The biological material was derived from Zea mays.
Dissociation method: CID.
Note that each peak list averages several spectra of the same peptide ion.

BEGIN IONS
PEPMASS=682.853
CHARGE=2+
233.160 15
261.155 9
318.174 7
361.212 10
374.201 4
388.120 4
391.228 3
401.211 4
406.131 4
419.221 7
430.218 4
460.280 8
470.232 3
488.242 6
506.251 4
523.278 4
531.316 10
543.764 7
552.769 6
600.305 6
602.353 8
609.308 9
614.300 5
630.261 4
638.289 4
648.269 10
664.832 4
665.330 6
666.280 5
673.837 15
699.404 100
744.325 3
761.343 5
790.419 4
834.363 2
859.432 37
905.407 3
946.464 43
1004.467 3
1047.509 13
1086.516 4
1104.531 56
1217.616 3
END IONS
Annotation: y3 at 361.212, y4 at 460.280, y5 at 531.316, y6 at 602.353, y7 at 699.404, y8 at 859.432, y8++ at 430.218, y9 at 946.464, y10 at 1047.509, y11 at 1104.531, y11++ at 552.769, y12 at 1217.616, y12++ at 609.308, b2 at 261.155, b3 at 318.174, b4 at 419.221, b5 at 506.251, b6 at 666.280, b8 at 834.363, b9 at 905.407, b10 at 1004.467, y11-H2O at 1086.516, y11-H2O++ at 543.764, y12-H2O++ at 600.305, b4-H2O at 401.211, b5-H2O at 488.242, b6-H2O at 648.269, a2 at 233.160, a4 at 391.228, a6 at 638.289, parent-H2O++ at 673.837, internal GTSC(cam) at 406.131
Top candidate: FLGTSC(cam)PAAVSVR
Chance of being right: 0.99
PTMs: carbamidomethylation on C6; Elemental formula: C59H97N17O18S; Matched intensity: 91%; Bonds covered: 10 of 12; Residues whose order the peaks leave open: S11-R13